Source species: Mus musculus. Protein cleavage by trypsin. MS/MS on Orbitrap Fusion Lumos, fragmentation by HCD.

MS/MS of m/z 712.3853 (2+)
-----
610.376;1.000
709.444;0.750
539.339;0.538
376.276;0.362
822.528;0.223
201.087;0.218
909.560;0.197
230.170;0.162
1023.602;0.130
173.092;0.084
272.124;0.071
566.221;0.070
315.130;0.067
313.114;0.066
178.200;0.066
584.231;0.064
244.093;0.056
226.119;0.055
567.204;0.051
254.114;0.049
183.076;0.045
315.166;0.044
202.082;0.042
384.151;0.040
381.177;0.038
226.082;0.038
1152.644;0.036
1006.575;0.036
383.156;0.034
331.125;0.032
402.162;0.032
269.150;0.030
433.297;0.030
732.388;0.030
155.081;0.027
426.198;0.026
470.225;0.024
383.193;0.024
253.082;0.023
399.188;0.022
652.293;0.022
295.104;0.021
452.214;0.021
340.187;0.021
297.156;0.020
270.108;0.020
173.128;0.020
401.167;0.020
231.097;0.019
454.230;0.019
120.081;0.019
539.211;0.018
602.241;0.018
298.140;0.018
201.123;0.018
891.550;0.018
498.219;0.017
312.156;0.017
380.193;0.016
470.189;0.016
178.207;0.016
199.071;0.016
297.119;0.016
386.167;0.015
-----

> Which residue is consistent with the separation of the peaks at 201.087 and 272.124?
Observed 71.037, residue mass 71.037, matched to alanine (A).

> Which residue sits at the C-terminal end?
That is lysine (K).

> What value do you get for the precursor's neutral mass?
Result 1422.756 Da; calc: (m/z − 1.00728) × 2.

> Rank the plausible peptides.
EAAENSLVAYK(tmt)
Est. probability: 99%

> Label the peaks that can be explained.
173.092 → a2
173.128 → int. SL-CO
183.076 → b2-H2O
201.087 → b2
201.123 → int. SL
202.082 → int. NS
226.082 → int. EN-H2O
230.170 → intact tag
244.093 → int. EN
254.114 → b3-H2O
272.124 → b3
297.119 → int. AEN-H2O
297.156 → int. NSL-H2O
313.114 → int. ENS-H2O
315.130 → int. AEN
315.166 → int. NSL
331.125 → int. ENS
376.276 → y1
383.156 → b4-H2O
386.167 → int. AAEN
401.167 → b4
402.162 → int. AENS
539.339 → y2
584.231 → b6-H2O
602.241 → b6
610.376 → y3
709.444 → y4
822.528 → y5
891.550 → y6-H2O
909.560 → y6
1006.575 → y7-NH3
1023.602 → y7
1152.644 → y8

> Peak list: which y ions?
y1, y2, y3, y4, y5, y6, y7 and y8.

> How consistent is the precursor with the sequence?
The theoretical m/z is 712.3852, which gives an error of +0.2 ppm.

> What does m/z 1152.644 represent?
At m/z 1152.644: y8, corresponding to the last 8 residues (ENSLVAYK), charge 1+.